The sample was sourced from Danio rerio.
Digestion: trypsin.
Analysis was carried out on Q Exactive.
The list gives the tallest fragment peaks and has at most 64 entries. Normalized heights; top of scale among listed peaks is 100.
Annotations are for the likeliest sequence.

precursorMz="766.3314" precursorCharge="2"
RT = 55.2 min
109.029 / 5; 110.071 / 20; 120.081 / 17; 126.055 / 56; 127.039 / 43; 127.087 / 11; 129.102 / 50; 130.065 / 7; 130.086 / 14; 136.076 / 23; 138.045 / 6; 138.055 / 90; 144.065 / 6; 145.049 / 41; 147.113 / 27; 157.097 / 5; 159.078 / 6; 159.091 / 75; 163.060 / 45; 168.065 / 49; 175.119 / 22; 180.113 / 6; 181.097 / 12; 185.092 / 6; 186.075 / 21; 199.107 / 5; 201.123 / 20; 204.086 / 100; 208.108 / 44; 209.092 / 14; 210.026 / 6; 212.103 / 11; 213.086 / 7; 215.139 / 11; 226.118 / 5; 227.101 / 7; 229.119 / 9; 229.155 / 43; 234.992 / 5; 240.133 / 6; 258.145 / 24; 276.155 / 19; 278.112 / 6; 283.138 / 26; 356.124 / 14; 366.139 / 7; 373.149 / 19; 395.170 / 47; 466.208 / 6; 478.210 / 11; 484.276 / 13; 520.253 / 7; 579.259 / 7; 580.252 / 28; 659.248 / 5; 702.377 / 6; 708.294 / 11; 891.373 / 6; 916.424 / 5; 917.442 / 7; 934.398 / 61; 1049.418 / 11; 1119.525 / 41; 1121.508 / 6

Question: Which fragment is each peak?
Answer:
mz,ion
147.11,y(1) +K
276.16,y(2) +E
478.21,y(4) +SD
579.26,y(5) +T
708.29,y(6) +E
934.40,y(8) +PE
1049.42,y(9) +D
226.12,b(2) +QP
129.10,y(1)-H2O
130.09,y(1)-NH3
258.15,y(2)-H2O
208.11,b(2)-H2O
209.09,b(2)-NH3
395.17,b(3)-NH3
466.21,b(4)-NH3
580.25,b(5)-H2O
373.15,int WAD
659.25,int PEETSD
159.09,imm. W

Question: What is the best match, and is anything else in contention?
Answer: QPWADPEETSDEK
Confidence: 0.99

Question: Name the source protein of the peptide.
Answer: Vesicular glutamate transporter 2.2 (slc17a6a, Q5W8I7), residues 504 to 516.

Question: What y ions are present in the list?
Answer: y1, y2, y4, y5, y6, y8 and y9.

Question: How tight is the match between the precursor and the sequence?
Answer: Calculated m/z 766.3310 implies an error of +0.5 ppm.

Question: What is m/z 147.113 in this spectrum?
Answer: You are looking at y(1) at m/z 147.113, which corresponds to the last residue (K), charge 1+.